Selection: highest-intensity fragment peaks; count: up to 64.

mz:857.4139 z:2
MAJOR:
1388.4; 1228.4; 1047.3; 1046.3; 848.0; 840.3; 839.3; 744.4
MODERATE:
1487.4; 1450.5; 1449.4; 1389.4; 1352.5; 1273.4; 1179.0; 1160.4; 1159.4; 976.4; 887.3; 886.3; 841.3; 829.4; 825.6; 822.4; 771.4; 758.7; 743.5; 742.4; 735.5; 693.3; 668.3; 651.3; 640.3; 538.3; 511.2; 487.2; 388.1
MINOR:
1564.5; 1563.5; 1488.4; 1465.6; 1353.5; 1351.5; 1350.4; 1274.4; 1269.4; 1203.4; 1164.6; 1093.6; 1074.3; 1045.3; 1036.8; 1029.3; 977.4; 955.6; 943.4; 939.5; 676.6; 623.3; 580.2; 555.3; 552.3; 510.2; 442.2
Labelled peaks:
511.2: y4+
771.4: y6+ +ME
886.3: y7+ +D
1046.3: y8+ +C(+57.02)
1159.4: y9+ +L
580.2: y9++
1273.4: y10+ +N
1388.4: y11+ +D
1487.4: y12+ +V
744.4: y12++
555.3: b5+
668.3: b6+ +L
943.4: b8+ +C(+57.02)D
1074.3: b9+ +M
1203.4: b10+ +E
1350.4: b11+ +M(+15.99)
1449.4: b12+ +V
1563.5: b13+ +N
1029.3: y8-NH3+
538.3: b5-NH3+
651.3: b6-NH3+
640.3: y5+ or a6+
848.0: parent-H2O++
887.3: y7+ 13C
1047.3: y8+ 13C
1160.4: y9+ 13C
1274.4: y10+ 13C
1389.4: y11+ 13C
1450.5: b12+ 13C
1488.4: y12+ 13C
1564.5: b13+ 13C
ID: ILVDNLC(+57.02)DMEM(+15.99)VNK(+4.03) (secure, 99%)
Elemental formula: C70H116[2H]4N18O25S3
Calculated monoisotopic mass: 1712.8085 Da
Error: +2.8 ppm
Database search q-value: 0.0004
Taxon: Homo sapiens
Residues the ladder does not order: none

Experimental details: Sample species: Homo sapiens. Recorded for this sample: strain: 293T; material: cell lysate; extract: streptavidin affinity purification. The digestion used trypsin. Acquisition was done on LTQ Orbitrap Velos. MS2 resolution: low (0.5 m/z tolerance).